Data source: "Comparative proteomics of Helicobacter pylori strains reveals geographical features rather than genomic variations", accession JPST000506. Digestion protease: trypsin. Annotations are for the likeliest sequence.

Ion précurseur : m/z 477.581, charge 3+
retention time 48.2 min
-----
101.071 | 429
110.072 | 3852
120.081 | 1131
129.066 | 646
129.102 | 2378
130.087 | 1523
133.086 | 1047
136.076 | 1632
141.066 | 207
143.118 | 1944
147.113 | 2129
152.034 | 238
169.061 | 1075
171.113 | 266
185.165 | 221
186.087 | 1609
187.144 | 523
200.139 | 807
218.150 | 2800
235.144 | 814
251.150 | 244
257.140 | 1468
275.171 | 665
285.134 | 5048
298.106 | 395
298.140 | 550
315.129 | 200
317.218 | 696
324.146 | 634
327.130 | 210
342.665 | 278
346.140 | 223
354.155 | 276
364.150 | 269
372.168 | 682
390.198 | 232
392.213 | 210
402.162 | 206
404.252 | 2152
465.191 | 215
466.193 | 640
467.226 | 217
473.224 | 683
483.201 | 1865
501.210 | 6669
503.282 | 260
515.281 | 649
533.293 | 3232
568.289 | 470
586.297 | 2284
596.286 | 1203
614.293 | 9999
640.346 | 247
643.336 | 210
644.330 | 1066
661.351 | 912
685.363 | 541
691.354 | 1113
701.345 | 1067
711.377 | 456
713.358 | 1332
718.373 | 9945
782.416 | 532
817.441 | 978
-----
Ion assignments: 101.071 immonium Q | 110.072 immonium H | 120.081 immonium F | 129.102 y1-H2O | 130.087 y1-NH3 | 143.118 int(VA-CO) | 147.113 y1 | 171.113 int(VA) | 186.087 int(GQ) | 200.139 y2-H2O | 218.150 y2 | 257.140 a2 | 285.134 b2 | 315.129 int(GQE) | 317.218 y3 | 346.140 int(FSE-H2O) | 354.155 b3-H2O | 364.150 int(FSE) | 372.168 b3 | 402.162 int(GQES) | 404.252 y4 | 483.201 b4-H2O | 501.210 b4 | 515.281 y5-H2O | 533.293 y5 | 586.297 a5 | 596.286 b5-H2O | 614.293 b5 | 643.336 y6-H2O | 644.330 y6-NH3 | 661.351 y6 | 685.363 a6 | 701.345 y7-NH3 | 713.358 b6 | 718.373 y7 | 817.441 y8
Suggested sequence: HFSELVGQESVAK, confident, 99%
PTMs: none | Calculated mass: 1429.7201 Da | Bond coverage: 11 of 12 | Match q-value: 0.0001 | Order not fixed by the main ion series: H1-F2